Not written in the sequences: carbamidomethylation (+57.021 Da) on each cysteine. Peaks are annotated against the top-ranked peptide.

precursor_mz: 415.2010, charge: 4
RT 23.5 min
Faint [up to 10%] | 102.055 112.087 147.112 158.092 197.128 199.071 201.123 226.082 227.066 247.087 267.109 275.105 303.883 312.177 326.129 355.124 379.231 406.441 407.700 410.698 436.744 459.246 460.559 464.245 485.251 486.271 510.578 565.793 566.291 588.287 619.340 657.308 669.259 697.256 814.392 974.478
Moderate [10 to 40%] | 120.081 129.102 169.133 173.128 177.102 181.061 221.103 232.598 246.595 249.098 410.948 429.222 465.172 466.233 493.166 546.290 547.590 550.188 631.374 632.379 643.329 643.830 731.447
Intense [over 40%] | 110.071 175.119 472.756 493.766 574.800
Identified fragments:
175.12 → y1 +R
312.18 → y2 +H
459.25 → y3 +F
588.29 → y4 +E
472.76 → y7^2 +ISR
546.29 → y8^2 +F
574.80 → y9^2 +G
643.33 → y10^2 +H
429.22 → y10^3
510.58 → y12^3 +DE
158.09 → y1-NH3
814.39 → y6-NH3
407.70 → y6-NH3^2
464.25 → y7-NH3^2
565.79 → y9-H2O^2
566.29 → y9-NH3^2
226.08 → b2-H2O
227.07 → b2-NH3
355.12 → b3-H2O
493.17 → b4-NH3
246.60 → b4-H2O^2
247.09 → b4-NH3^2
550.19 → b5-NH3
275.11 → b5-H2O^2
697.26 → b6-NH3
410.70 → prec-H2O^4
410.95 → prec-NH3^4
173.13 → int(IS-CO)
201.12 → int(IS)
249.10 → int(EH-H2O)
267.11 → int(EH)
102.06 → Imm-E
110.07 → Imm-H
112.09 → Imm-R-NH3
120.08 → Imm-F
643.83 → y10^2 iso1
Match: QDEHGFISREFHR
Confidence: 99%
Modified residues: none | Theoretical neutral mass: 1656.7757 Da | Precursor mass error: -0.5 ppm | Explained intensity: 63% | Organism: Homo sapiens | Neutral mass: 1656.775 Da | Residues the ladder does not order: D2-E3, I7-R9

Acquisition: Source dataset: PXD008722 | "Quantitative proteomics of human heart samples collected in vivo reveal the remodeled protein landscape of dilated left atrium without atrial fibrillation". Organism(s): Homo sapiens. The sample: material: right atrium biopsy; clinical group: mitral valve regurgitation; fraction: 4. The proteins had been digested by trypsin. The mass spectrometer used was Q Exactive, with HCD as the fragmentation method.